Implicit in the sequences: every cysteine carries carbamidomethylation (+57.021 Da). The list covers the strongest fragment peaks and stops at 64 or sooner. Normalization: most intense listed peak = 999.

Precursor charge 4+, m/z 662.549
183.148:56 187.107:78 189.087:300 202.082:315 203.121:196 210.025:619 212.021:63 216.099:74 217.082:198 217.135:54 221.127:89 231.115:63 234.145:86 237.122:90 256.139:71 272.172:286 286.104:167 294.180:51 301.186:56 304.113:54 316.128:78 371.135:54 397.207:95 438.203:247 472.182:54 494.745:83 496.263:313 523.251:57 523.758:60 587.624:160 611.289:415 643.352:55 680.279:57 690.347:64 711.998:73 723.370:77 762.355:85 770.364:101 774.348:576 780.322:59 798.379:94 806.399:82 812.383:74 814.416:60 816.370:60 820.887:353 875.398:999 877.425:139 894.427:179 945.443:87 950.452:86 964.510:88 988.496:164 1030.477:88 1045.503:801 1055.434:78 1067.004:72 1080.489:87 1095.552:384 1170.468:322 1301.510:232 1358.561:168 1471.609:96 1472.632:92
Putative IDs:
1. STDFQERESYDMLGITYDSHPR (0.90)
Elemental formula: C113H167N31O41S
Calculated monoisotopic mass: 2646.1656 Da
Cleavages seen: 10 of 21
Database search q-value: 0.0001
Species: Arabidopsis thaliana
Neutral mass: 2646.167 Da
Order taken from the database: S1-T2, F4-D11, M12-L13, S19-H20, P21-R22
Fragment ions:
189.087 → b2
217.082 → internal-TD
272.172 → y2
286.104 → b3-H2O
304.113 → b3
438.203 → y7^2+
494.745 → y8^2+
496.263 → y4
523.251 → y9^2+
523.758 → y9^2+ isotope
611.289 → y5
774.348 → y6
875.398 → y7
988.496 → y8
1045.503 → y9
1358.561 → b11

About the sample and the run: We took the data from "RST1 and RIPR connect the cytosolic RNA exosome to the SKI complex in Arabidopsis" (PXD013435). In terms of species, the sample is from Arabidopsis thaliana. Sample conditions: strain: Col-0; material: flower buds. Protein cleavage by trypsin. MS/MS acquired on Q Exactive.